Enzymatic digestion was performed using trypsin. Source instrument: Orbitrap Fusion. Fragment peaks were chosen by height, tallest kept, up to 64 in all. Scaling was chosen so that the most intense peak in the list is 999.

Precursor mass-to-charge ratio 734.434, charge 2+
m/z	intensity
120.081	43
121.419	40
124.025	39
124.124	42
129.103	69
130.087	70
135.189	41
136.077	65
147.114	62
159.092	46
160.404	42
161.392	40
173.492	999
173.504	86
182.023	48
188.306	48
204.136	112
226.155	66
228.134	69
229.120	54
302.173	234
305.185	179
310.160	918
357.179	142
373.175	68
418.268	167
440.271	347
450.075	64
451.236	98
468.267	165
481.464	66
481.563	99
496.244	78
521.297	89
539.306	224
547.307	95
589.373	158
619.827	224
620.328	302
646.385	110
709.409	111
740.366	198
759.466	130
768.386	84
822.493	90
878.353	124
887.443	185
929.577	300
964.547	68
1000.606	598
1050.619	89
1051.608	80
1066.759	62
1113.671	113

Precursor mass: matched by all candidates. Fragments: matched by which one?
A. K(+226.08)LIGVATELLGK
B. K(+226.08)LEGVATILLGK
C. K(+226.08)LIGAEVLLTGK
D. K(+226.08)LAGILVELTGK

Chosen: D (K(+226.08)LAGILVELTGK). How many b and y ions does each candidate match? 5 for A, 5 for B, 10 for C and 15 for D.

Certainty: 0.90
Ion assignments: 129.103 y1-18 | 130.087 y1-17 | 147.114 y1 | 204.136 y2 | 305.185 y3 | 418.268 y4 | 440.271 a2 | 451.236 b2-17 | 468.267 b2 | 521.297 b3-18 | 539.306 b3 | 547.307 y5 | 646.385 y6 | 709.409 b5 | 759.466 y7 | 822.493 b6 | 929.577 y9 | 1000.606 y10 | 1050.619 b8 | 1113.671 y11